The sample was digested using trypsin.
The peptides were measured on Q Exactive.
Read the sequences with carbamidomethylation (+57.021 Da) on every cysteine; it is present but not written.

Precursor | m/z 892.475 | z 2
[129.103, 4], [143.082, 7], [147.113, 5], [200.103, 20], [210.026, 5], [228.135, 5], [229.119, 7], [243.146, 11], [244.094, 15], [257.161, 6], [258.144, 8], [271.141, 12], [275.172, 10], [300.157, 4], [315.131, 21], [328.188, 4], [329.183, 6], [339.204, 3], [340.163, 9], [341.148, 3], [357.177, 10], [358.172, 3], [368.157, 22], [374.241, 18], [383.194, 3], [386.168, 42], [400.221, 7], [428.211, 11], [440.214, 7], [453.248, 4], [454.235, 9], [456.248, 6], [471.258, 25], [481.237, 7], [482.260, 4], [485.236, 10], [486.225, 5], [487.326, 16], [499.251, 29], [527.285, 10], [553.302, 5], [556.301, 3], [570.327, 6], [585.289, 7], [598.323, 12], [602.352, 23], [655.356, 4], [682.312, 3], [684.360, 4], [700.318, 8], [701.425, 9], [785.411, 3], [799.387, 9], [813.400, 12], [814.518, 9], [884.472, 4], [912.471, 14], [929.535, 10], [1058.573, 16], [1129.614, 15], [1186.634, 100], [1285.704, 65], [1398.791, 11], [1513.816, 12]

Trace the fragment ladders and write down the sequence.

Precursor m/z 892.475 at 2+ works out to 1782.935 Da neutral mass.

y ions read from the C-terminal end; the starting point is water plus a proton (19.018):
y1 147.113: +128.095 = K
y2 275.172: +128.059 = Q
y3 374.241: +99.069 = V
y4 487.326: +113.085 = L/I
y5 602.352: +115.026 = D
y6 701.425: +99.073 = V
y8 929.535: +228.110 = perhaps D + L/I, or E + V, or M + P (order unknown)
y9 1058.573: +129.038 = E
y10 1129.614: +71.041 = A
y11 1186.634: +57.020 = G
y12 1285.704: +99.070 = V
y13 1398.791: +113.087 = L/I
y14 1513.816: +115.025 = D
MH+ exceeds the last y ion by 270.13, corresponding to perhaps N + R (order unknown)

Start at 1.007 (a proton) and follow the b series from the N-terminus:
b2 143.082: +142.075 = a mass that would fit A + A
b3 200.103: +57.021 = G
b4 271.141: +71.038 = A
b5 386.168: +115.027 = D
b6 499.251: +113.083 = L/I
b7 598.323: +99.072 = V

What the steps support is [gap 142.075]GADLVGAE[gap 228.110]VDLVQK; they leave the rest open. Each L may be isoleucine.

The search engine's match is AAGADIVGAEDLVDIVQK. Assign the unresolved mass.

AA weighs 142.074, for the gap of 142.075.
DL weighs 228.111, for the gap of 228.110.
The whole peptide comes to 1782.936 Da, against 1782.935 measured.

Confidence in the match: almost certain
Fragment annotation: y1 at 147.113, y2 at 275.172, y3 at 374.241, y4 at 487.326, y5 at 602.352, y6 at 701.425, y8 at 929.535, y9 at 1058.573, y10 at 1129.614, y11 at 1186.634, y12 at 1285.704, y13 at 1398.791, y14 at 1513.816, b2 at 143.082, b3 at 200.103, b4 at 271.141, b5 at 386.168, b6 at 499.251, b7 at 598.323, y1-H2O at 129.103, y2-H2O at 257.161, y2-NH3 at 258.144, y10-H2O++ at 556.301, b5-H2O at 368.157, b6-H2O at 481.237, a4 at 243.146, a5 at 358.172, a6 at 471.258, a7 at 570.327, VQ internal at 228.135, DI internal at 229.119, GAD internal at 244.094, ADI internal at 300.157, AGAD internal at 315.131, DIV internal at 328.188, GADI internal at 357.177, DIVQ internal at 456.248